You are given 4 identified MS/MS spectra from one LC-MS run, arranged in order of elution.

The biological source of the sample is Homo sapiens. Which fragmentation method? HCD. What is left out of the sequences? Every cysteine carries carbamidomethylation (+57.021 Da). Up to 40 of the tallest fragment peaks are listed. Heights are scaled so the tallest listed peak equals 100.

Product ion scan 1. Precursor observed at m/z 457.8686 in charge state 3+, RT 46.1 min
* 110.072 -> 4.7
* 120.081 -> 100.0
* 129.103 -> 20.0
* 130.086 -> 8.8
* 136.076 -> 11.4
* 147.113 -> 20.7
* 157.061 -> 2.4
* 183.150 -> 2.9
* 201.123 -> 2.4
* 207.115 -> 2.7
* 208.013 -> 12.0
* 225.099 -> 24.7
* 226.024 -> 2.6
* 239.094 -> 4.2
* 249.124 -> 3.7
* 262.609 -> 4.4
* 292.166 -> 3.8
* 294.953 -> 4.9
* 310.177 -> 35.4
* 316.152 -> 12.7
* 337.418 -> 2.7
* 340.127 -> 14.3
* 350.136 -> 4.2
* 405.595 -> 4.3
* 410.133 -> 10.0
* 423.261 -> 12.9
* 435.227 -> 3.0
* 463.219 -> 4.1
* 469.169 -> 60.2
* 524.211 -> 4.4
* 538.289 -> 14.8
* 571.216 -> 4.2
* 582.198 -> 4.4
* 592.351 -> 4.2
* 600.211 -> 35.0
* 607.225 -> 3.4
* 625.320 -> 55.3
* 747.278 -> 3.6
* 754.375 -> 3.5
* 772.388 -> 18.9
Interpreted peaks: 147.11 is y1, 310.18 is y2, 423.26 is y3, 538.29 is y4, 625.32 is y5, 772.39 is y6, 225.10 is b2, 340.13 is b3, 469.17 is b4, 600.21 is b5, 747.28 is b6, 129.10 is y1-H2O, 130.09 is y1-NH3, 292.17 is y2-H2O, 754.38 is y6-H2O, 582.20 is b5-H2O, 316.15 is internal-SDI, 350.14 is internal-FSD, 463.22 is internal-FSDI, 110.07 is imm(H), 120.08 is imm(F), 136.08 is imm(Y)
Peptide call: SHN(deam)EMFSDIYK
Confidence: 99%

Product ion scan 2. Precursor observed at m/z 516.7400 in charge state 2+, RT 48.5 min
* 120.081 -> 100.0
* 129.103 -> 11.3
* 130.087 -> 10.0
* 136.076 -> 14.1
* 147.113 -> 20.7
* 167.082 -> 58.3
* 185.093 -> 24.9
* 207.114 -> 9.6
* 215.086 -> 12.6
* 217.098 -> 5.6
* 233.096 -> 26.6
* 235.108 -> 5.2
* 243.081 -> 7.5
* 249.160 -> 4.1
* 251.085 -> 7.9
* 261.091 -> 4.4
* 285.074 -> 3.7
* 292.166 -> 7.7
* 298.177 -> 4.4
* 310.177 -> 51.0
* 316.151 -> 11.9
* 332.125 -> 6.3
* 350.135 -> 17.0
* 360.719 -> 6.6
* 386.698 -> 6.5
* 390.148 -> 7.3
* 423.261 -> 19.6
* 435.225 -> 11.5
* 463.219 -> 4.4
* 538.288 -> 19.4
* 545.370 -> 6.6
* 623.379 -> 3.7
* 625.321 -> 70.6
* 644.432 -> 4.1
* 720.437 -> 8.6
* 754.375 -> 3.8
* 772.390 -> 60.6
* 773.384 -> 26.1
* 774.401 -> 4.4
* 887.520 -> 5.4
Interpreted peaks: 147.11 is y1, 310.18 is y2, 423.26 is y3, 538.29 is y4, 625.32 is y5, 772.39 is y6, 386.70 is y6(2+), 261.09 is b2, 129.10 is y1-H2O, 130.09 is y1-NH3, 292.17 is y2-H2O, 754.38 is y6-H2O, 243.08 is b2-H2O, 390.15 is b3-H2O, 233.10 is a2, 207.11 is internal-FS-CO, 217.10 is internal-FS-H2O, 235.11 is internal-FS, 316.15 is internal-SDI, 332.13 is internal-FSD-H2O, 350.14 is internal-FSD, 463.22 is internal-FSDI, 120.08 is imm(F), 136.08 is imm(Y)
Peptide call: EMFSDIYK
Confidence: 99%

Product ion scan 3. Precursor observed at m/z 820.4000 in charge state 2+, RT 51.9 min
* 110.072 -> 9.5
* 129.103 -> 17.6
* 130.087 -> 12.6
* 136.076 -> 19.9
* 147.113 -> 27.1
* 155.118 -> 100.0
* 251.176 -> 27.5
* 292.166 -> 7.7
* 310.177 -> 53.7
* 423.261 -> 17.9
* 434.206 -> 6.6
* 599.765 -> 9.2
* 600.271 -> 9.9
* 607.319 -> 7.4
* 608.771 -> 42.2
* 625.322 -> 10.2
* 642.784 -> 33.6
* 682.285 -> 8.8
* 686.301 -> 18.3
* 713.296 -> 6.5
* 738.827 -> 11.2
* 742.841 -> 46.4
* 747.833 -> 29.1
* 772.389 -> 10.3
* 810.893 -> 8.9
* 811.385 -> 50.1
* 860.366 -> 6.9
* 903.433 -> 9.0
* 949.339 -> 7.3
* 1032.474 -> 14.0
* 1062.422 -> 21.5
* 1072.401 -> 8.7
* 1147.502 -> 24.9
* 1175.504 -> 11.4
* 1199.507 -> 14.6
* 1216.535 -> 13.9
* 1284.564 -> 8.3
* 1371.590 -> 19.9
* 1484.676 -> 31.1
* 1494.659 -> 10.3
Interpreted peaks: 147.11 is y1, 310.18 is y2, 423.26 is y3, 625.32 is y5, 772.39 is y6, 903.43 is y7, 1032.47 is y8, 130.09 is y1-NH3, 292.17 is y2-H2O, 738.83 is b12-NH3(2+), 129.10 is a1, 811.39 is prec-H2O(2+), 110.07 is imm(H), 136.08 is imm(Y)
Peptide call: (carb)-LISHNEMFSDIYK
Confidence: 90%

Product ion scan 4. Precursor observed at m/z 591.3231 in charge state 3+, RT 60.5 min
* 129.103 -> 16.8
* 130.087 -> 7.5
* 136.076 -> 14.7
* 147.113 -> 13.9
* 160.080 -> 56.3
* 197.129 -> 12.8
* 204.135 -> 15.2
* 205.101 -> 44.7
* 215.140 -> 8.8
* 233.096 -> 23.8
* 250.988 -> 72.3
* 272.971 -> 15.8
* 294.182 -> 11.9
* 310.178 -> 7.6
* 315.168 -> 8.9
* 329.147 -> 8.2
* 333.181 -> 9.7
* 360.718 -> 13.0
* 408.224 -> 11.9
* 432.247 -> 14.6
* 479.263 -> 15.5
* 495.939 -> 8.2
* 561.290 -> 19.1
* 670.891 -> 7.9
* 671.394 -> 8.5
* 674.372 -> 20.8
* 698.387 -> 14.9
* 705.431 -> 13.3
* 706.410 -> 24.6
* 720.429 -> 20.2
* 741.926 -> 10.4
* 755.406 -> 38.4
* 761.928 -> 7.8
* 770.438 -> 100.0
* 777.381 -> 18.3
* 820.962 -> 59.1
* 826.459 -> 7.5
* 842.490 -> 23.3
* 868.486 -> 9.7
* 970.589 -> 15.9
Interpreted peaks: 147.11 is y1, 294.18 is y2, 408.22 is y3, 479.26 is y4, 705.43 is y6, 842.49 is y7, 970.59 is y8, 670.89 is y11(2+), 706.41 is y12(2+), 741.93 is y13(2+), 770.44 is y14(2+), 820.96 is y15(2+), 233.10 is b2, 129.10 is y1-H2O, 130.09 is y1-NH3, 761.93 is y14-NH3(2+), 205.10 is a2, 329.15 is internal-AEQ, 671.39 is y11(2+) M+1
Peptide call: MTGAAEQIKHILANFK
Confidence: 99%